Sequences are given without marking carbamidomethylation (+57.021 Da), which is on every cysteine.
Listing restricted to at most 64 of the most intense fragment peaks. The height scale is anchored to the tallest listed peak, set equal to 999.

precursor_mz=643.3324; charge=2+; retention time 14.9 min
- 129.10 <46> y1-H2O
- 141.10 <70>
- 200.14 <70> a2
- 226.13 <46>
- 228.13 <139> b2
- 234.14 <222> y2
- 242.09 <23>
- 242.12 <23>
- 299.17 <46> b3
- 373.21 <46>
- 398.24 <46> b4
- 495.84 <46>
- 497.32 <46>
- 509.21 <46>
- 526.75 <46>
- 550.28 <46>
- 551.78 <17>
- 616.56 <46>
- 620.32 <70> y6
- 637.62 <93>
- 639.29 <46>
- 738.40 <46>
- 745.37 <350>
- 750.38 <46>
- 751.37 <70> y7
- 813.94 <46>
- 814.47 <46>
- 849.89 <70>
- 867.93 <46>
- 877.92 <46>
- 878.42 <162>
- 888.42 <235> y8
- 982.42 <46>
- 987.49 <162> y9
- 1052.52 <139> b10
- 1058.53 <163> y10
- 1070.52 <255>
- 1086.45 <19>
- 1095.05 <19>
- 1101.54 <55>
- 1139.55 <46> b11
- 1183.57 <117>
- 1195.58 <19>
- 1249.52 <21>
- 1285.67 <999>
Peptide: NIAVHMASLDSK
Posterior probability: 99%
PTMs: none; Elemental formula: C54H92N16O18S; Monoisotopic mass: 1284.6496 Da; Error: +0.5 ppm; Backbone bonds with an ion: 7 of 11; Observed mass: 1284.650 Da

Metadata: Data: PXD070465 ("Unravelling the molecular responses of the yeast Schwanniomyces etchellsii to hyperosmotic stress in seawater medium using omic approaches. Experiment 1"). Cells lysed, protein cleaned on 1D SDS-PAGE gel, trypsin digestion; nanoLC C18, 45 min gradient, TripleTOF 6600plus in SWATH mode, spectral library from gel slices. Sample conditions: organism: Schwanniomyces etchellsii; strain: CECT 11406; material: yeast cells. The protease used was trypsin. Note that the instrument was TripleTOF 6600+.